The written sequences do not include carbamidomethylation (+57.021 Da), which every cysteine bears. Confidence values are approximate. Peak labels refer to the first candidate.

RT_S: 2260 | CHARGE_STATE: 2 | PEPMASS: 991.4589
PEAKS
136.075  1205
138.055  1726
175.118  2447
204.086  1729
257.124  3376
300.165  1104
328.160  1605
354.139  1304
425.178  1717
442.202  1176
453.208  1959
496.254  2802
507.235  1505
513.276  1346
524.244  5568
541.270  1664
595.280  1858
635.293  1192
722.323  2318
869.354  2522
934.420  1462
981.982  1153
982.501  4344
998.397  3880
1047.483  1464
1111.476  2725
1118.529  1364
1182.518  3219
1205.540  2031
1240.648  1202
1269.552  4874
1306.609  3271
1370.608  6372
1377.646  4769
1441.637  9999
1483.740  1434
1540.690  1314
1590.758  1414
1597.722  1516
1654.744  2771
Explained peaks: y1 (175.118); y4 (507.235); y5 (635.293); y6 (722.323); y7 (869.354); y8 (998.397); y9 (1111.476); y10 (1182.518); y11 (1269.552); y12 (1370.608); y13 (1441.637); y14 (1540.690); y15 (1597.722); y16 (1654.744); b3 (257.124); b4 (328.160); b6 (442.202); b7 (541.270); y9-CH4SO (1047.483); b6-NH3 (425.178); b7-NH3 (524.244); b8-NH3 (595.280); a4 (300.165); a7 (513.276)
Proposed peptide: AANAGGVATSALEM(+15.99)SQNSMR
Match confidence: 0.99
Lower-ranked matches: -
Modified residues: oxidation on M14 | Formula: C77H132N26O31S2 | Mass error: +2.0 ppm | Matched intensity: 67% | Order not fixed by the main ion series: A1-N3, N17-M19

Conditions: The digest was prepared with trypsin.